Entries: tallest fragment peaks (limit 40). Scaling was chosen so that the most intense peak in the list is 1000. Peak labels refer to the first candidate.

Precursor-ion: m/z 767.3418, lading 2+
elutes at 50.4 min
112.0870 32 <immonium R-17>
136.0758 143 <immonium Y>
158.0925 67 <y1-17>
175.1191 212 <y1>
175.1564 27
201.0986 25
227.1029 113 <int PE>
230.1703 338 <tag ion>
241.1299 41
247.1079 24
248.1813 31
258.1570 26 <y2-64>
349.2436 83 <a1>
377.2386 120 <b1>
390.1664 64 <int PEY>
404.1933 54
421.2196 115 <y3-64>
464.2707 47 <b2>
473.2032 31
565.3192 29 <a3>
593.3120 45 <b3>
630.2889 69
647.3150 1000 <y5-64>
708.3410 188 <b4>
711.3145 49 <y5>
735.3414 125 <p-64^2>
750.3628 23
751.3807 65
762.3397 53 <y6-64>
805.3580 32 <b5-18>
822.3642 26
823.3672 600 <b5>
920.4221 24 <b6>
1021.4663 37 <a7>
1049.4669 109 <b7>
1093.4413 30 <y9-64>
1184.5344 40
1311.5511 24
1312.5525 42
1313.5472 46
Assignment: [TMT6plex]-FSEDDPEYM[Oxidation]R (prob. 99%)
Chemical formula: C63[13C]4H97N14[15N]O24S; Calculated mass: 1532.6656 Da; Error: +2.2 ppm; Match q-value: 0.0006; Taxon: Homo sapiens; Observed mass: 1532.669 Da; Order not shown by the fragments: Y8-M9

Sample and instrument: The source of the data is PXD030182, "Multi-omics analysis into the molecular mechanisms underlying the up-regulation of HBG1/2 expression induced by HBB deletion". Organism: Homo sapiens. Conditions of this sample: strain: HUDEP2; material: cells; mixed conditions: wild type and HBB knockout. Peptides were produced with trypsin as the protease. Spectra were recorded on LTQ Orbitrap using HCD fragmentation.